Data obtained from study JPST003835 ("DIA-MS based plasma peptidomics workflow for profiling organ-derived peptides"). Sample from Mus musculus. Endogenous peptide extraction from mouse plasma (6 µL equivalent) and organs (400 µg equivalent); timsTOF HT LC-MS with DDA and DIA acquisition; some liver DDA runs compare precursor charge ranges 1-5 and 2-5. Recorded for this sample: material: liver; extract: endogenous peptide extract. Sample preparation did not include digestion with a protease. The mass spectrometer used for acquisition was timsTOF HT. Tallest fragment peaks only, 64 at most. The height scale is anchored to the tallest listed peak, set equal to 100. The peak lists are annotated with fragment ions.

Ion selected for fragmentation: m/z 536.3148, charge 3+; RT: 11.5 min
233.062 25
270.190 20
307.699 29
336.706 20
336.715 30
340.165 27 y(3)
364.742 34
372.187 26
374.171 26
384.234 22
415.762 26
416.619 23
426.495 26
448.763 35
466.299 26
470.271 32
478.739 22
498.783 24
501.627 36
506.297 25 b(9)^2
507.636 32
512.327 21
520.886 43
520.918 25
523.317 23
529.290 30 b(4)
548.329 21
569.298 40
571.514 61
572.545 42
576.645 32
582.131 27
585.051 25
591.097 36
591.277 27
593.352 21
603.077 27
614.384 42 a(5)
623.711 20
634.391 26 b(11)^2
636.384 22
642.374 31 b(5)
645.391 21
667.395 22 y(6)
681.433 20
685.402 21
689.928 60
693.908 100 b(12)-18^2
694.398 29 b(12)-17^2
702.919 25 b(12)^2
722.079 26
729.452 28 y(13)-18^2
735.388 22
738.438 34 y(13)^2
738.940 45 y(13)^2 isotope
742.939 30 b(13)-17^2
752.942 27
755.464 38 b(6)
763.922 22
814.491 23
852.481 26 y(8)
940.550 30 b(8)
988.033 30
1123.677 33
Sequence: MLRQILGQAKKHPS (confidence 99%)
Modified residues: none; Precursor error: +5.5 ppm; Explained intensity: 31%; Backbone bonds with an ion: 8 of 13; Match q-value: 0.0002; Protein match: Cytochrome c oxidase subunit NDUFA4 (Ndufa4, Q62425); Protein's organism: Mus musculus; Neutral mass: 1605.923 Da